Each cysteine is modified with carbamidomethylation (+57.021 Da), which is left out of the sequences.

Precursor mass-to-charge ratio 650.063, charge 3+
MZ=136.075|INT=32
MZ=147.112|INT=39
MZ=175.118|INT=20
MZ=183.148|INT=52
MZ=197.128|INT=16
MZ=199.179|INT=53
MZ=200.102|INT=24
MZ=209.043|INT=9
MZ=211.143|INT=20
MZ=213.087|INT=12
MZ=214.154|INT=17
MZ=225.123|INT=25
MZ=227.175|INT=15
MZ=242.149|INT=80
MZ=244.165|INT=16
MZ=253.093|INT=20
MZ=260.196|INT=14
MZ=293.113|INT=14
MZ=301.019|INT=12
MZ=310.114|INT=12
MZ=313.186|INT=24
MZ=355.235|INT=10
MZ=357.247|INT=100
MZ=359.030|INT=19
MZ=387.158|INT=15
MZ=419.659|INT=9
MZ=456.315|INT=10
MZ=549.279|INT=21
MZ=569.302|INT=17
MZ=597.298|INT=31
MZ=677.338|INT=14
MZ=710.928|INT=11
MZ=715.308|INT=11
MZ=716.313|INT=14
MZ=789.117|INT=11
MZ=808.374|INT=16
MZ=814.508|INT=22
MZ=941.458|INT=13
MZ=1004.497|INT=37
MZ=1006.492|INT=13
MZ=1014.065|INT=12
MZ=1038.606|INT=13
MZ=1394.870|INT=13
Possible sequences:
1) IQLAQPIKELGTVTVPIK, probability 90%
Mods: none | Intensity explained: 38% | Bond coverage: 8 of 17 | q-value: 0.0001 | Taxon: Nitrospira moscoviensis | Precursor neutral mass: 1947.167 Da
Ions assigned: 147.11: y(1)+; 214.15: a(2)+; 225.12: b(2)-NH3+; 242.15: b(2)+; 260.20: y(2)+; 313.19: int QLA; 355.24: b(3)+; 357.25: y(3)+; 456.32: y(4)+; 814.51: y(8)+; 1038.61: y(10)-H2O+; 1394.87: y(13)+
Probably mixed in: LLYELGHDPVMQLTCR [z=3] - 175.12: y(1)+; 227.18: b(2)+; 549.28: y(4)+; 677.34: y(5)+; 808.37: y(6)+; 1004.50: y(8)+

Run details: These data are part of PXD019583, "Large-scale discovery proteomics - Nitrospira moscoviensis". The sample originates from Nitrospira moscoviensis. The peptides result from digestion with trypsin. Run on Q Exactive.